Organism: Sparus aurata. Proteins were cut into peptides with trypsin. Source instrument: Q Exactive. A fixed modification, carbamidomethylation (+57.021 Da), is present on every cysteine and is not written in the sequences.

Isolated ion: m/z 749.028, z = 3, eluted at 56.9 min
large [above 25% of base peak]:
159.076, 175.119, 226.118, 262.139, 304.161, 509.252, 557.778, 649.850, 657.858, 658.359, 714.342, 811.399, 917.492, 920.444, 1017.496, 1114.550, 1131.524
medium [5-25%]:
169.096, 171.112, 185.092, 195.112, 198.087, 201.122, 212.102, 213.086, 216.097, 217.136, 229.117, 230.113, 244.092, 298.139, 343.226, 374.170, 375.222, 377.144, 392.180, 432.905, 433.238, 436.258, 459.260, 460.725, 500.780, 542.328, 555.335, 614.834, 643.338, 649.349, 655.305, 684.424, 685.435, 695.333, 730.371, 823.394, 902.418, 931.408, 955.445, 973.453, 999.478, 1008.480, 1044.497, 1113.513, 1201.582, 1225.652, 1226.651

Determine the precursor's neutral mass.
It comes to 2244.062 Da, via (m/z − 1.00728) × 3.

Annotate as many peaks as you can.
175.119 = y1, 304.161 = y2, 695.333 = y5, 823.394 = y6, 920.444 = y7, 460.725 = y7^2, 1017.496 = y8, 509.252 = y8^2, 1114.550 = y9, 557.778 = y9^2, 1201.582 = y10, 1008.480 = y19^2, 159.076 = b2, 230.113 = b3, 931.408 = b11, 1044.497 = b12, 1131.524 = b13, 999.478 = y8-H2O, 212.102 = b3-H2O, 1113.513 = b13-H2O, 185.092 = internal SP, 195.112 = internal PP, 201.122 = internal LS, 226.118 = internal PQ, 229.117 = internal ID, 244.092 = internal AGD, 392.180 = internal YID, 714.342 = internal PPQYID

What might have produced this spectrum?
SAAGDSGGKAELSPPPQYIDER, 99%

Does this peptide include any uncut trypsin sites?
1, C-terminal to K9.

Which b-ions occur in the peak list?
b2, b3, b11, b12 and b13.

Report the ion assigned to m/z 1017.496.
m/z 1017.496 is identified as y8, representing the last 8 residues (PPQYIDER), charge 1+.

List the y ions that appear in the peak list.
y1, y2, y5, y6, y7, y8, y9, y10 and y19.